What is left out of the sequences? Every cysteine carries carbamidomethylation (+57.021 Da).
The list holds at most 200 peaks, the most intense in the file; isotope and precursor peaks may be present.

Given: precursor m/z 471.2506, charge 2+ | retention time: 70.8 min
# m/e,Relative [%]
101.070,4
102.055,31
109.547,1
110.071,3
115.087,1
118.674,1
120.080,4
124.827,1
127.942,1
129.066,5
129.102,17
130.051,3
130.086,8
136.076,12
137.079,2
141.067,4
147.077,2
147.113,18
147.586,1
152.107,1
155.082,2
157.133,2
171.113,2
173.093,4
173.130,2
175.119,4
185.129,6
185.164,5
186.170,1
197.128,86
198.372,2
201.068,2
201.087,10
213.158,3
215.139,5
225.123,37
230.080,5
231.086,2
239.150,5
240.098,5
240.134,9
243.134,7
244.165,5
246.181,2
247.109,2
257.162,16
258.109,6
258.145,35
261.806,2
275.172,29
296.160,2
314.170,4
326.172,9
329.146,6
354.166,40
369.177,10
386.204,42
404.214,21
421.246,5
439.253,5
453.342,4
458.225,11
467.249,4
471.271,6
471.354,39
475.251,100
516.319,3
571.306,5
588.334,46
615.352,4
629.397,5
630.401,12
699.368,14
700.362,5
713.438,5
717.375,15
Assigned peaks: 147.113 = y1 +K, 275.172 = y2 +Q, 475.251 = y4 +EA, 588.334 = y5 +I, 717.375 = y6 +E, 225.123 = b2 +[Gln->pyro-Glu]-QL, 354.166 = b3 +E, 467.249 = b4 +I, 129.102 = y1-H2O, 130.086 = y1-NH3, 257.162 = y2-H2O, 258.145 = y2-NH3, 458.225 = y4-NH3, 571.306 = y5-NH3, 699.368 = y6-H2O, 197.128 = a2, 326.172 = a3, 439.253 = a4, 173.093 = int(EA-CO), 201.087 = int(EA), 215.139 = int(LE-CO), 243.134 = int(LE), 296.160 = int(IEA-H2O), 314.170 = int(IEA), 329.146 = int(EAQ), 101.070 = Imm-Q, 102.055 = Imm-E
Candidate sequences:
- [Gln->pyro-Glu]-QLEIEAQK, probability 0.60
- [Gln->pyro-Glu]-QLEIAEQK, probability 0.35

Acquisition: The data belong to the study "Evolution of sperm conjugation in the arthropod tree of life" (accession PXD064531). Recorded for this sample: organism: Lepyronia quadrangularis; material: spermatostyles (pooled from several males); extract: SDS-PAGE gel slice, in-gel tryptic digest; fraction: gel slice 4. Peptides were generated by digestion with trypsin. The instrument was Orbitrap Fusion Lumos.